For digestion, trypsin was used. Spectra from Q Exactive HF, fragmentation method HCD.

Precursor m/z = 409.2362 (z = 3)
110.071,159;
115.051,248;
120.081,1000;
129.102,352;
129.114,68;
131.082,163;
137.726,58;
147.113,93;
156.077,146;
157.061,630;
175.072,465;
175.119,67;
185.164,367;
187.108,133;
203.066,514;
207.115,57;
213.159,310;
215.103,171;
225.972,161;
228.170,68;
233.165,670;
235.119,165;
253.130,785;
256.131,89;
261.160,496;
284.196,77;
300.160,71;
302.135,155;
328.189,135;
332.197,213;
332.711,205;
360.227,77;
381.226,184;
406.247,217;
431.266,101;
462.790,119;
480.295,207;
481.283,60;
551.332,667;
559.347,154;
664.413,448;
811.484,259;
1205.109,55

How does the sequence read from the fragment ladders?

With a charge of 3+, the precursor at m/z 409.2362 amounts to 1224.687 Da as a neutral molecule.

Reading from the C-terminal end, the y series starts at water plus a proton (19.018):
y1 156.077: +137.059 = H
y2 253.130: +97.053 = P
y3 381.226: +128.096 = K
y4 480.295: +99.069 = V
y5 551.332: +71.037 = A
y6 664.413: +113.081 = L/I
y7 811.484: +147.071 = F
MH+ - last y ion: 414.21 = a stretch that the mass alone does not identify

Series: b; read from: N-terminus; start: a proton (1.007):
b2 203.066: +202.059 = a gap consistent with A + M, or D + S
b3 302.135: +99.069 = V

b 302.135 plus y 811.484 differs from the neutral mass plus two protons by 113.08 = L/I

That gives [202.059]VLFLAVKPH; these steps do not settle the rest. Each L may be isoleucine.

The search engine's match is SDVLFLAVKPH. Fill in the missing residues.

202.059 Da is SD, whose residues add up to 202.059.
Its calculated mass is 1224.687 Da, and the precursor gives 1224.687.

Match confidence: 99%
Fragment ions: 110.071: imm H; 120.081: imm F; 156.077: y1; 175.072: a2; 185.164: int(VL-28); 187.108: int(DV-28); 203.066: b2; 213.159: int(VL); 215.103: int(DV); 228.170: int(VK); 233.165: int(LF-28); 235.119: y2-18; 253.130: y2; 261.160: int(LF); 284.196: int(LAV); 302.135: b3; 328.189: int(DVL); 332.197: int(FLA); 332.711: y6^2; 360.227: int(VLF); 381.226: y3; 406.247: y7^2; 431.266: int(FLAV); 462.790: y8^2; 480.295: y4; 551.332: y5; 664.413: y6; 811.484: y7